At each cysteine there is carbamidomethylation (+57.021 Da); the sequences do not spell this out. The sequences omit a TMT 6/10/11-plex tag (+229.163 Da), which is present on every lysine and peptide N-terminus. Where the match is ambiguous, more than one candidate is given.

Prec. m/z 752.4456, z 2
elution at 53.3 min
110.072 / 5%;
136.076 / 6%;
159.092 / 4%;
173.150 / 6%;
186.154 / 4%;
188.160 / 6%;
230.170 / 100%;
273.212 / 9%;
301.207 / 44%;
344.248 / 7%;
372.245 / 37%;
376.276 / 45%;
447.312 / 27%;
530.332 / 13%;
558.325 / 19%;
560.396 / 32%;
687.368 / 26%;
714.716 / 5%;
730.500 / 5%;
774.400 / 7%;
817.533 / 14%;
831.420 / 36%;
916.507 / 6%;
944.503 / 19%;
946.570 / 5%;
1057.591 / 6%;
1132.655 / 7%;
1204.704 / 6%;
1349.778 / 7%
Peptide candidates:
1. AAWESGILAK, very strong, 99%
PTMs: only the fixed ones
Elemental formula: C64[13C]8H116N14[15N]2O18
Mass error: -6.4 ppm
Cleavages seen: 9 of 9
From protein: Acetyl-CoA acetyltransferase, mitochondrial (acat1, Q6AZA0)
Location: 217-226
Neutral mass: 1502.877 Da
Stretches of unproven order: none
Identified fragments:
- y1, 376.276
- y2, 447.312
- y3, 560.396
- y5, 730.500
- y6, 817.533
- y7, 946.570
- y8, 1132.655
- b1, 301.207
- b2, 372.245
- b3, 558.325
- b4, 687.368
- b5, 774.400
- b6, 831.420
- b7, 944.503
- b8, 1057.591
- a1, 273.212
- a2, 344.248
- a3, 530.332
- a7, 916.507
- imm(W), 159.092
- whole tag, 230.170

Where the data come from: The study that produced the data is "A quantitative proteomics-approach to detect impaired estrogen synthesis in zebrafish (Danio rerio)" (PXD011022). Sample source (organism): Danio rerio. Experimental condition: material: testis; time: 21 days exposure. The digest was prepared with trypsin. The peptides were measured on Q Exactive.